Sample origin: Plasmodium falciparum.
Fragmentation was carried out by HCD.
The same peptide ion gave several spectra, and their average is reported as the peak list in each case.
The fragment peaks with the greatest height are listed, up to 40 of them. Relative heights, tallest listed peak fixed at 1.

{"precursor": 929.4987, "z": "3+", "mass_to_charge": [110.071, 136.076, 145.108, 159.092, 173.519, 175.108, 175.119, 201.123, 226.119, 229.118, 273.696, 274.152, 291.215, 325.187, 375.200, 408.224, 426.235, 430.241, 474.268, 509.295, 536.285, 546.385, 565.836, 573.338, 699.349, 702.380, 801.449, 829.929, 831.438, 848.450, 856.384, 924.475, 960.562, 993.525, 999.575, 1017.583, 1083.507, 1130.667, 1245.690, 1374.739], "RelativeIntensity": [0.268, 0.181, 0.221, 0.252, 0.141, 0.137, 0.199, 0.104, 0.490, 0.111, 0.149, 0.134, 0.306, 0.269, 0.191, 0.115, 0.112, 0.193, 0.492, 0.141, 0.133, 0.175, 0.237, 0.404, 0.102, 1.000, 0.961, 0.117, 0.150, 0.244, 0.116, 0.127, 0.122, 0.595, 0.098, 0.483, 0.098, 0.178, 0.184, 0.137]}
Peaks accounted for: cleaved tag at 145.108, imm(W) at 159.092, y1 at 175.119, TV internal at 201.123, PQ internal at 226.119, VE internal at 229.118, y3(2+) at 273.696, b1 at 274.152, VPQ internal at 325.187, b2 at 375.200, PQVT internal at 426.235, b3 at 474.268, y8(2+) at 509.295, y3 at 546.385, y9(2+) at 565.836, b4 at 573.338, b5 at 702.380, b6 at 801.449, y13(2+) at 831.438, y7 at 960.562, y16(2+) at 993.525, y8-H2O at 999.575, y8 at 1017.583, y9 at 1130.667, y10 at 1245.690, y11 at 1374.739
Leading candidate: [+144.1021]-ETVVEVPQVTWEDIGGLEDVK[+144.1021]R
How sure: very strong, 99%
Modifications: an iTRAQ 4-plex tag on the N-terminus and an iTRAQ 4-plex tag on K21 | Calculated monoisotopic mass: 2785.4742 Da | Bonds covered: 14 of 21 | Order not shown by the fragments: P7-V9, T10-W11, G16-D19, V20-K21